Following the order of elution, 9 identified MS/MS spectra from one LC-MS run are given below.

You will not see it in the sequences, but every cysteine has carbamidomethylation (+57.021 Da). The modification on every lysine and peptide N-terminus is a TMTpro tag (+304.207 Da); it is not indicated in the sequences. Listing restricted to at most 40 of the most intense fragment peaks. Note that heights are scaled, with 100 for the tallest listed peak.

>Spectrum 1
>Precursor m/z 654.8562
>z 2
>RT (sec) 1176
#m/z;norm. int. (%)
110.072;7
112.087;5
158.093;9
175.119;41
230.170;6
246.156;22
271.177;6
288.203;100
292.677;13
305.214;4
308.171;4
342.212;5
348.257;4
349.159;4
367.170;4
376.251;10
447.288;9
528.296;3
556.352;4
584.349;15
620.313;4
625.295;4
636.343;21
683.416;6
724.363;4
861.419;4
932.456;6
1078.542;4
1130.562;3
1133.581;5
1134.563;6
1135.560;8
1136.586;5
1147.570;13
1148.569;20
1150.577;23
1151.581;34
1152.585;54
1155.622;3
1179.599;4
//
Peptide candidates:
#1 AAHVYSEAR via the M+1 peak - 0.99
Calculated mass: 1306.6954 Da; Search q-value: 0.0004
Ions assigned:
  175.119 y_1+
  246.156 y_2+
  584.349 b_3+
  376.251 b_1+
  158.093 y_1-NH3+
  447.288 b_2+
  110.072 imm H
  683.416 b_4+
  932.456 y_8+
  112.087 imm R-NH3
  342.212 b_4++
  1133.581 b_8+
  724.363 y_6+
  625.295 y_5+
  348.257 a_1+
  861.419 y_7+
  305.214 intact tag
  308.171 internal AHV
  556.352 a_3+

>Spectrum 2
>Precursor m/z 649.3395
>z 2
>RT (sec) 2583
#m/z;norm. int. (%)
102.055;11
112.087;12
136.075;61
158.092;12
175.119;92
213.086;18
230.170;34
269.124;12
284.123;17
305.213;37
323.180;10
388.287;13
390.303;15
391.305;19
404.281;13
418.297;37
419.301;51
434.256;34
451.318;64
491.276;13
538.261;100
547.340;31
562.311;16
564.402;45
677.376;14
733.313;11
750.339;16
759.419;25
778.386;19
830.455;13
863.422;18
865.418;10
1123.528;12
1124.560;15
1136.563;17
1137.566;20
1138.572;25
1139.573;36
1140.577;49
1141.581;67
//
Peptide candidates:
#1 EIPDAYER via the M+1 peak - 0.99
Calculated mass: 1295.6682 Da; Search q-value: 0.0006
Ions assigned:
  538.261 y_4+
  175.119 y_1+
  136.075 imm Y
  305.213 intact tag
  434.256 b_1+
  547.340 b_2+
  759.419 b_4+
  863.422 y_7+
  284.123 internal PDA
  750.339 y_6+
  830.455 b_5+
  112.087 imm R-NH3
  158.092 y_1-NH3+
  102.055 imm E
  733.313 y_6-NH3+

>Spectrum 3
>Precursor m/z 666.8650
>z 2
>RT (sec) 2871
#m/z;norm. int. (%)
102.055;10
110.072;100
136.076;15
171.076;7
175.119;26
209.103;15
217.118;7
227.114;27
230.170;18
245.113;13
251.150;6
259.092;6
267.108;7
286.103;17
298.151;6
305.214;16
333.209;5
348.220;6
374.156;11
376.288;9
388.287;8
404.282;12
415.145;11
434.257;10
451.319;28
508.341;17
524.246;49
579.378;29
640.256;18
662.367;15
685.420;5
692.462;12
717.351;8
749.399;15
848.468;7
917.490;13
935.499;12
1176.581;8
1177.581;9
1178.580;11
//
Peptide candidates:
#1 ELDSVSVAHA via the M+1 peak - 0.99
Calculated mass: 1330.7053 Da; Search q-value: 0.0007
Ions assigned:
  110.072 imm H
  227.114 y_2+
  305.214 intact tag
  662.367 b_3+
  209.103 y_2-H2O+
  749.399 b_4+
  917.490 b_6-H2O+
  935.499 b_6+
  102.055 imm E
  434.257 b_1+
  848.468 b_5+
  298.151 y_3+

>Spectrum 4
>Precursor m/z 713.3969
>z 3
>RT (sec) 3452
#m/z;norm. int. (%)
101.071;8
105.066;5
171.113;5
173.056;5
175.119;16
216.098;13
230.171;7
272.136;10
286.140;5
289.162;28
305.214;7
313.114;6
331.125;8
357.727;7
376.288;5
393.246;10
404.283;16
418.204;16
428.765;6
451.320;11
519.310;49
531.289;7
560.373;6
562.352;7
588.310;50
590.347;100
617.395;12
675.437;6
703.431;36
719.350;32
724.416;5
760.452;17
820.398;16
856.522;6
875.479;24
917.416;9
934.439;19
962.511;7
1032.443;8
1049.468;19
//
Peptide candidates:
#1 AAIGPAAVAEEEGSEK via the M+1 peak - 0.90
Calculated mass: 2136.1560 Da; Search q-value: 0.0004; Source protein: 1-aminocyclopropane-1-carboxylate oxidase 5 (At1g77330, Q0WPW4)
Ions assigned:
  617.395 b_4+
  451.320 y_1+
  562.352 y_2-H2O+
  305.214 intact tag
  856.522 b_7+
  560.373 b_3+
  724.416 y_4+

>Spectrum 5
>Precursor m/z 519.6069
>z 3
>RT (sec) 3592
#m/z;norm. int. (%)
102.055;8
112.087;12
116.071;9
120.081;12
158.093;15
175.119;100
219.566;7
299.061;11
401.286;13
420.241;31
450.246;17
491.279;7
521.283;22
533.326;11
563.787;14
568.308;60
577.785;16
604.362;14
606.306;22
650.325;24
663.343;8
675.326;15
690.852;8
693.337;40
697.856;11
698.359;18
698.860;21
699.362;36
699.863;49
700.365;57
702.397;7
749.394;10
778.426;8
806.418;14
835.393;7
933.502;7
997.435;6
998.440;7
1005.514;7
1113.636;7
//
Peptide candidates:
#1 ADDSLVEAGFAR via the M+2 peak - 0.98
Calculated mass: 1553.8010 Da; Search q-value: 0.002
Ions assigned:
  175.119 y_1+
  693.337 b_4+
  650.325 y_6+
  606.306 b_3+
  521.283 y_5+
  450.246 y_4+
  158.093 y_1-NH3+
  675.326 b_4-H2O+
  806.418 b_5+
  120.081 imm F
  112.087 imm R-NH3
  749.394 y_7+
  102.055 imm E
  778.426 a_5+
  491.279 b_2+

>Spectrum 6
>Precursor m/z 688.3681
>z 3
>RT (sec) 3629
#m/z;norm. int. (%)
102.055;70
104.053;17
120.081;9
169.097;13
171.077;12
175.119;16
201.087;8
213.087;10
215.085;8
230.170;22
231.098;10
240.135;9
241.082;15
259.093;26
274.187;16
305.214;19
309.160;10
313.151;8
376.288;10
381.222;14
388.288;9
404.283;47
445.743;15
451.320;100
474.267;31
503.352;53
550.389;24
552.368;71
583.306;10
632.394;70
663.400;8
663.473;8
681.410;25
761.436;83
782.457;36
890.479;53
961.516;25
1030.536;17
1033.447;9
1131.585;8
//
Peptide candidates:
#1 VVEEEASTMTETK via the M+1 peak - 0.99
Calculated mass: 2061.0797 Da; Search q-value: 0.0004
Ions assigned:
  451.320 y_1+
  761.436 b_4+
  552.368 y_2+
  632.394 b_3+
  102.055 imm E
  503.352 b_2+
  890.479 b_5+
  404.283 b_1+
  782.457 y_4+
  259.093 internal EE
  681.410 y_3+
  961.516 b_6+
  305.214 intact tag
  1030.536 b_7-H2O+
  104.053 imm M
  241.082 internal EE-H2O
  231.098 internal TE
  376.288 a_1+
  213.087 internal TE-H2O
  1131.585 b_8-H2O+
  663.400 y_3-H2O+
  201.087 internal EA

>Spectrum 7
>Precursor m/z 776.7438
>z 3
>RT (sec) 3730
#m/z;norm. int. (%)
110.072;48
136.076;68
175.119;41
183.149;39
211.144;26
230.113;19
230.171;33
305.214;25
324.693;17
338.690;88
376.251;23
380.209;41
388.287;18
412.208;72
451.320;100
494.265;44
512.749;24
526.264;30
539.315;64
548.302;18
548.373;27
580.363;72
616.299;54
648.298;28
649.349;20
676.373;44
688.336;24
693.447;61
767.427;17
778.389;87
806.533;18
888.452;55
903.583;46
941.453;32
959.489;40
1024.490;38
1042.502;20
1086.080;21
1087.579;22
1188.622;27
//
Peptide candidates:
#1 AYHM[+15.9949]IDEDEPLLEK via the M+1 peak - 0.99
Calculated mass: 2326.2012 Da; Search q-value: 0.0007
Ions assigned:
  451.320 y_1+
  338.690 b_3++
  412.208 b_4++
  580.363 y_2+
  136.076 imm Y
  539.315 b_2+
  693.447 y_3+
  110.072 imm H
  903.583 y_5+
  676.373 b_3+
  183.149 internal PL-CO
  526.264 b_6++
  648.298 b_8++
  211.144 internal PL
  305.214 intact tag
  376.251 b_1+
  806.533 y_4+

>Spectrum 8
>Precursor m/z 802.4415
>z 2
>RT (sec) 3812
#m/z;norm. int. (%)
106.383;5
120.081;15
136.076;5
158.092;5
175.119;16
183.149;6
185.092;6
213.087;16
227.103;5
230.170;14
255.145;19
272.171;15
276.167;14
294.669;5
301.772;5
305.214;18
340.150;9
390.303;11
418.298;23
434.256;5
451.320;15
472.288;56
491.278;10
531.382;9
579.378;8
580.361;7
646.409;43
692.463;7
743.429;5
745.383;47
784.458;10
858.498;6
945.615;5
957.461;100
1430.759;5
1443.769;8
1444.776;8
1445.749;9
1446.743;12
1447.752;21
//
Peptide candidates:
#1 ILDPDTGDSLPR via the M+1 peak - 0.99
Calculated mass: 1601.8585 Da; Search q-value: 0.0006
Ions assigned:
  957.461 y_9+
  472.288 y_4+
  745.383 y_7+
  646.409 b_3+
  418.298 b_1+
  255.145 y_2-NH3+
  305.214 intact tag
  213.087 internal DP
  175.119 y_1+
  272.171 y_2+
  390.303 a_1+
  531.382 b_2+
  185.092 internal DP-CO
  158.092 y_1-NH3+

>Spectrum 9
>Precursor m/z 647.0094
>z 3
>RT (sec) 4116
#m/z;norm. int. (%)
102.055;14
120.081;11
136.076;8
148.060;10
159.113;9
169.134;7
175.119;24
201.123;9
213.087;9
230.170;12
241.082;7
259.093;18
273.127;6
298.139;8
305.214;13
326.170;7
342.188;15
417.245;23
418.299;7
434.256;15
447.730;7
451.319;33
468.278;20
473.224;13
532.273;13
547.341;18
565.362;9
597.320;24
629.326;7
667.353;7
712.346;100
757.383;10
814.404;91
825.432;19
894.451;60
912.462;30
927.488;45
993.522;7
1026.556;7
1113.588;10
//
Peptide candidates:
#1 YEDISVLGQRPVEE via the M+1 peak - 0.99
Calculated mass: 1937.0067 Da; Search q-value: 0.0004; Source protein: Cytochrome b-c1 complex subunit 9, mitochondrial (QCR9, Q9LXJ2)
Ions assigned:
  712.346 b_3+
  814.404 y_7+
  894.451 b_5-H2O+
  927.488 y_8+
  912.462 b_5+
  597.320 b_2+
  468.278 b_1+
  825.432 b_4+
  259.093 y_2-H2O+
  342.188 internal GQR
  102.055 imm E
  305.214 intact tag
  473.224 y_4+
  148.060 y_1+
  1113.588 y_10+
  757.383 y_6+
  201.123 internal IS
  136.076 imm Y
  1026.556 y_9+
  629.326 y_5+
  326.170 internal PVE
  993.522 b_6-H2O+

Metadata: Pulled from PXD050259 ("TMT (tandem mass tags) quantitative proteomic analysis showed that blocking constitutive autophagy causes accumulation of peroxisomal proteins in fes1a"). Source species: Arabidopsis thaliana. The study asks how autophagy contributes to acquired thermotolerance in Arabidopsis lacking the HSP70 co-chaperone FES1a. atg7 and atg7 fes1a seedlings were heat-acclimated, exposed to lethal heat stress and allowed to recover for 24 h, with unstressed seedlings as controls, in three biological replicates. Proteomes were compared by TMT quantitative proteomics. Recorded for this sample: material: seedlings; medium: MS solid medium. Peptides were produced with trypsin as the protease. Acquisition: HCD on Q Exactive HF.